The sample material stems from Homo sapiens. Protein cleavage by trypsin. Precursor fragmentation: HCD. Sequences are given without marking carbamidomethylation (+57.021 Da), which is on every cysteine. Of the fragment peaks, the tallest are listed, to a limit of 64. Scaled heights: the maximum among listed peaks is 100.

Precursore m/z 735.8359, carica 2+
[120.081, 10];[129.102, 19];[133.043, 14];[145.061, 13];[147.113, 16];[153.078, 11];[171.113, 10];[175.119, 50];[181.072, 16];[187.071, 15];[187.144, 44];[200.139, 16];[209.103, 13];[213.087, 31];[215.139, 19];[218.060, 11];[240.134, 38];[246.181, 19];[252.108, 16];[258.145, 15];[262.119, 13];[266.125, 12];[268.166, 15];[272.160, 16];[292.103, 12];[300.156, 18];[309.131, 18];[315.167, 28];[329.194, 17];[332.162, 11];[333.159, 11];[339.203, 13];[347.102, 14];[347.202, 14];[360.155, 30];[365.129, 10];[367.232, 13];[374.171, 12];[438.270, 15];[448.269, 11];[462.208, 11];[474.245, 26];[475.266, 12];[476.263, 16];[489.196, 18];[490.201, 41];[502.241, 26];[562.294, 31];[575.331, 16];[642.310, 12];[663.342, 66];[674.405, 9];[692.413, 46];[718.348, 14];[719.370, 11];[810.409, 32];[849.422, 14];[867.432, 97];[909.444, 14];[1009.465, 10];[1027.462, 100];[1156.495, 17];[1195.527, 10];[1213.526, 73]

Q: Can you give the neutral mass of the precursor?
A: 1469.657 Da = 2 × (m/z − 1.00728).

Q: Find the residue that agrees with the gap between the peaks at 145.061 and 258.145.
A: gap=113.084; residue=leucine or isoleucine (L/I); residue mass=113.084

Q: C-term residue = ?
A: It is arginine (R).

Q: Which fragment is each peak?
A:
175.119 y1+
347.202 y3+
475.266 y4+
562.294 y5+
663.342 y6+
810.409 y7+
867.432 y8+
1027.462 y9+
1156.495 y10+
1213.526 y11+
145.061 b1+
258.145 b2+
315.167 b3+
329.194 y3-H2O+
849.422 y8-H2O+
240.134 b2-H2O+
171.113 internal LG
187.071 internal GE
218.060 internal CG
300.156 internal LGE
347.102 internal GEC
365.129 internal CGF
120.081 immonium F
133.043 immonium C(cam)

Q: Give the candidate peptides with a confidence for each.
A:
1. (+43.01)-TLGECGFTSQTAR, confident

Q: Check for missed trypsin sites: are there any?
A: Zero.

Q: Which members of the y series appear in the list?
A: y1, y3, y4, y5, y6, y7, y8, y9, y10 and y11.